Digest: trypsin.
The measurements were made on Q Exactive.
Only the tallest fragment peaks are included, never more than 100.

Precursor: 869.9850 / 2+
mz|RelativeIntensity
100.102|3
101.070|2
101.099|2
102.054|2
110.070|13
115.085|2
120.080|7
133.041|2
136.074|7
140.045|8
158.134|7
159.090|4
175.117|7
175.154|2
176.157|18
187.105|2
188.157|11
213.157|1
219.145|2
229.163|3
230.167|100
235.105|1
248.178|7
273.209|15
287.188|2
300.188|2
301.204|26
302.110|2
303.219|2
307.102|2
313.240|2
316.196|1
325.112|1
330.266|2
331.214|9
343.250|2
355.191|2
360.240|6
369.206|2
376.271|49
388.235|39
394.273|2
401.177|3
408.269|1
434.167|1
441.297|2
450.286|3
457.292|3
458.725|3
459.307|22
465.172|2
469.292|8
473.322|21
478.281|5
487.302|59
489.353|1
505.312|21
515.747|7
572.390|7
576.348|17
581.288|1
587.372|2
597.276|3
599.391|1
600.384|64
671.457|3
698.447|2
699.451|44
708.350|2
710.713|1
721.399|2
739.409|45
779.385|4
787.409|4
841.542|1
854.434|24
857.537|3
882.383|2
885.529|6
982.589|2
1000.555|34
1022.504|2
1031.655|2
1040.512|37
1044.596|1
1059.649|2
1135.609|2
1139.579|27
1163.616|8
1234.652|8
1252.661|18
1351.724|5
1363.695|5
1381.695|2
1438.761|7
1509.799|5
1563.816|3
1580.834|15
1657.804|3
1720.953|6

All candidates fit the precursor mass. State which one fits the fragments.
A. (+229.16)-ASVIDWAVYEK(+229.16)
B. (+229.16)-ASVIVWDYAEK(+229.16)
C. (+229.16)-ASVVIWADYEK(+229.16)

Selected: B, (+229.16)-ASVIVWDYAEK(+229.16).

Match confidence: confident, 99%
Interpreted peaks:
y1: 376.27
y2: 505.31
y3: 576.35
y4: 739.41
y5: 854.43
y6: 1040.51
y7: 1139.58
y8: 1252.66
y9: 1351.72
y10: 1438.76
b1: 301.20
b2: 388.24
b3: 487.30
b4: 600.38
b5: 699.45
b6: 885.53
b7: 1000.56
b8: 1163.62
b9: 1234.65
b10: 1363.70
y4-H2O: 721.40
y6-H2O: 1022.50
b3-H2O: 469.29
a1: 273.21
a2: 360.24
a3: 459.31
a4: 572.39
a5: 671.46
a6: 857.54
int. SV: 187.11
int. VI: 213.16
int. YA: 235.11
int. SVI: 300.19
int. WD: 302.11
int. VWD: 401.18
int. WDY: 465.17
imm. E: 102.05
imm. Y: 136.07
imm. W: 159.09
tag ion: 230.17